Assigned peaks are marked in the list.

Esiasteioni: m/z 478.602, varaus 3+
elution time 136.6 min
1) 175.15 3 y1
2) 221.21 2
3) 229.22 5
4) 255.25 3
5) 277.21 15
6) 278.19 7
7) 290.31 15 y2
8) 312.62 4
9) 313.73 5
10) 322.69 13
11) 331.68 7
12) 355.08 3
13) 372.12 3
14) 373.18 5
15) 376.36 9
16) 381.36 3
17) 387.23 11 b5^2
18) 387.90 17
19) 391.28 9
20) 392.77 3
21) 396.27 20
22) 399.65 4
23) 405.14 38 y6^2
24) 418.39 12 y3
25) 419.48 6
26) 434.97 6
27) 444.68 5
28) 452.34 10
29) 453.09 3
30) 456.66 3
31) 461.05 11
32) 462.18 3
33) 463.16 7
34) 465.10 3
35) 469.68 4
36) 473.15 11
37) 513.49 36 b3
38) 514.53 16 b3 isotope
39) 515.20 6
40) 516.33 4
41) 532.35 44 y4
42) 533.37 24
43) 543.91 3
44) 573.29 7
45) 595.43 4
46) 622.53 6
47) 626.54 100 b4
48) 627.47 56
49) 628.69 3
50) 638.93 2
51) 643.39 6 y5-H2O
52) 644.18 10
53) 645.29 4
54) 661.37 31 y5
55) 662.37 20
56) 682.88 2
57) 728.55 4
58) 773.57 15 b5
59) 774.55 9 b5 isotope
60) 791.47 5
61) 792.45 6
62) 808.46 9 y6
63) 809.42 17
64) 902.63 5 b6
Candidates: {"(tmt)-LLGIFENQDR": "99%"}
PTMs: a TMT 6/10/11-plex tag on the N-terminus
Matched intensity: 47%
Backbone bonds with an ion: 7 of 9
Source protein: Diphosphoinositol polyphosphate phosphohydrolase 2 (Nudt4, Q8R2U6)
Residues: 79-88
Protein's organism: Mus musculus
Observed mass: 1432.784 Da

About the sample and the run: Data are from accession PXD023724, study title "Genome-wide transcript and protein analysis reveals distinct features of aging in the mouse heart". Origin (species): Mus musculus. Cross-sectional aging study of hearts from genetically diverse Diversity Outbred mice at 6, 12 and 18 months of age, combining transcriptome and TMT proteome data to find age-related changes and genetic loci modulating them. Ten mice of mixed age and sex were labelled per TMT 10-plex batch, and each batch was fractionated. Conditions of this sample: strain: Diversity Outbred; material: heart; mixed in run: 10 mice of ages 6, 12 and 18 months, both sexes. Peptides were produced with trypsin as the protease. Fragmentation was carried out by CID, with Orbitrap Fusion as the instrument. Fragment tolerance: 0.5 m/z.